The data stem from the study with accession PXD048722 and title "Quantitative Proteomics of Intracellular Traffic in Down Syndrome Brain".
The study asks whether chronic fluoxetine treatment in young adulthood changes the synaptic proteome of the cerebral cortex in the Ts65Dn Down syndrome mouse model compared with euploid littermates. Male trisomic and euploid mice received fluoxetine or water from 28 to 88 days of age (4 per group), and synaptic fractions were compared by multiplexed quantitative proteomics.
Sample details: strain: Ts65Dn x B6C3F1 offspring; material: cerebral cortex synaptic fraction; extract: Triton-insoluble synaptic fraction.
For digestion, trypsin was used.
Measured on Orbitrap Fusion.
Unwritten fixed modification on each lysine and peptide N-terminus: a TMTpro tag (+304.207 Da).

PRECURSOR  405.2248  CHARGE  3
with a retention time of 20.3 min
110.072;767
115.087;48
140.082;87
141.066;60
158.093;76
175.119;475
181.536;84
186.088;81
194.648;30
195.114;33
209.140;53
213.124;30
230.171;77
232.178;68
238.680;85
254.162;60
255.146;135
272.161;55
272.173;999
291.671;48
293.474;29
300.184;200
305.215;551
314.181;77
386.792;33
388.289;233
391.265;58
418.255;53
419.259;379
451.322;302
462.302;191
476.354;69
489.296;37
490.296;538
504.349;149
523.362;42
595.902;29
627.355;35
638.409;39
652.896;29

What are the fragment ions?
y2 272.173
immonium H 110.072
cleaved tag 305.215
b2 490.296
y1 175.119
b1 419.259
a2 462.302
y2-NH3 255.146
b3^2 314.181
y1-NH3 158.093
y2-H2O 254.162
a1 391.265
b3 627.355

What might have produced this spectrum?
NAHVTDPR (high, 90%)

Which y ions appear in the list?
y1 and y2.

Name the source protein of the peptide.
NADH dehydrogenase [ubiquinone] 1 alpha subcomplex subunit 6 (Ndufa6, Q9CQZ5), residues 73 to 80.